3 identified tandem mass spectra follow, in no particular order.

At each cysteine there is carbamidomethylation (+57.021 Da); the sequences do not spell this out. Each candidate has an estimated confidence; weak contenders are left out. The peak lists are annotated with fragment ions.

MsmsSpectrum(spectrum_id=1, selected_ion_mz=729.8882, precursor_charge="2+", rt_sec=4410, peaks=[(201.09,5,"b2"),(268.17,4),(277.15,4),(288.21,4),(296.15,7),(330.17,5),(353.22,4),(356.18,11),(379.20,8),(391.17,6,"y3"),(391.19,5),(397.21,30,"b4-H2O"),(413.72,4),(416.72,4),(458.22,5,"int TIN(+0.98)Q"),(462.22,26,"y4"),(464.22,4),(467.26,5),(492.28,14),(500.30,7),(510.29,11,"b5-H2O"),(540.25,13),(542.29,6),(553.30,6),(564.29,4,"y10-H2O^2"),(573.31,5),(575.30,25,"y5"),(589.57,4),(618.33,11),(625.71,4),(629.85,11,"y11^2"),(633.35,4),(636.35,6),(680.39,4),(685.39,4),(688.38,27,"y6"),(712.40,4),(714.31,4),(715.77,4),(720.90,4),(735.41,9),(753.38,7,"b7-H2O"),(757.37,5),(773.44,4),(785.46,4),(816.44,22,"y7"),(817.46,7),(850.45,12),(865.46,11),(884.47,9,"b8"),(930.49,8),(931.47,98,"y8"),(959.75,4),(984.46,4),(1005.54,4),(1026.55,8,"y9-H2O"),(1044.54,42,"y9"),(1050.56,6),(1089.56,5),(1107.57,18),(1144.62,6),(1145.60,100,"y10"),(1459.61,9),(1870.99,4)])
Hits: {"EAITIN(+0.98)QLLADEK": "98%"}
Modified residues: deamidation on N6 | Theoretical neutral mass: 1457.7613 Da | Share of listed intensity explained: 59% | Bonds covered: 9 of 12 | Species: Bos taurus | Measured neutral mass: 1457.762 Da

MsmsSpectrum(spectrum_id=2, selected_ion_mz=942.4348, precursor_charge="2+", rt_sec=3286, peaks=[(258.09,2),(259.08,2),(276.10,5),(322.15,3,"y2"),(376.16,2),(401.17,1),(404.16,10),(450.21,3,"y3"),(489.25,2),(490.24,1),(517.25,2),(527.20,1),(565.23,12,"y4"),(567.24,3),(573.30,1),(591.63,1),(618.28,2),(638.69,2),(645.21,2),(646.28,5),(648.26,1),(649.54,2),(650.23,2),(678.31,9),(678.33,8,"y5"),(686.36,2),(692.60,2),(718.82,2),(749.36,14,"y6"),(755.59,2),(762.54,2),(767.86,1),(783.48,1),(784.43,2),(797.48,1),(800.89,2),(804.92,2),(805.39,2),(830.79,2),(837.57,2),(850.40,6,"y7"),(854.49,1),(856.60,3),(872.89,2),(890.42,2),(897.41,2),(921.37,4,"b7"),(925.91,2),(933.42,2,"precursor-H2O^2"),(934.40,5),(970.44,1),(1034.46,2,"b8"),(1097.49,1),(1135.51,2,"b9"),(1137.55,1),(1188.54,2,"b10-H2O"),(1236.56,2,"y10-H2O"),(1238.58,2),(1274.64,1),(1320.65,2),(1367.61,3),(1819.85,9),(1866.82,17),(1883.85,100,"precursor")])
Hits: {"MQQLEQM(+31.99)LTALDQM(+15.99)R": "85%"}
Modified residues: dioxidation on M7 and oxidation on M14 | Theoretical neutral mass: 1882.8587 Da | Share of listed intensity explained: 54% | Bonds covered: 7 of 14 | Species: Bos taurus | Measured neutral mass: 1882.855 Da

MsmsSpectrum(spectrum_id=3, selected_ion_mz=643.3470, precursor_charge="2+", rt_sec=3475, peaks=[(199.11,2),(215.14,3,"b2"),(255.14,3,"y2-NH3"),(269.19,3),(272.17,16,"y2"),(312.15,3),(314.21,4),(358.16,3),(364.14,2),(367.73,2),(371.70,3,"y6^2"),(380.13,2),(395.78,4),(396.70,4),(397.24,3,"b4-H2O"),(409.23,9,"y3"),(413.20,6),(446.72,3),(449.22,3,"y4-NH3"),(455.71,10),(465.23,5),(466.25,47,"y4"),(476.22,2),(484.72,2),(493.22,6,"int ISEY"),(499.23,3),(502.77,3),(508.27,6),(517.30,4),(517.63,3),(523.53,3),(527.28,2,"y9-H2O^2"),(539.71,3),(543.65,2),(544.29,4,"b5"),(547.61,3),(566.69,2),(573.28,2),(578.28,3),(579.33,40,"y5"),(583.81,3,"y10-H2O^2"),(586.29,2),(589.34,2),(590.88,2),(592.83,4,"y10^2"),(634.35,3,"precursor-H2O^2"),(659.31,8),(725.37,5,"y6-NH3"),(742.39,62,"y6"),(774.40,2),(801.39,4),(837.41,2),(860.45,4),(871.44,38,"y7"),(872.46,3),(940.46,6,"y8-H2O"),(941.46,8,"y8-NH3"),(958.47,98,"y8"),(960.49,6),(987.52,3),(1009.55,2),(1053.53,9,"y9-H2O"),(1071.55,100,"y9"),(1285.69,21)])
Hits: {"TLISEYLGHPR": "99%"}
Modified residues: none | Theoretical neutral mass: 1284.6826 Da | Share of listed intensity explained: 75% | Bonds covered: 9 of 10 | Species: Bos taurus | Measured neutral mass: 1284.679 Da

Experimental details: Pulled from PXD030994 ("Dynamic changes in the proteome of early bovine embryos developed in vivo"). Organism: Bos taurus. Embryo pools lysed, reduced, alkylated and Trypsin/LysC digested with PreOmics iST kit; one embryo-equivalent (~300 ng) on Aurora C18 nanoLC column, 120 min gradient, timsTOF Pro DDA-PASEF; spectral counting quantification. The protein sample was treated with trypsin for digestion. Measured on timsTOF Pro.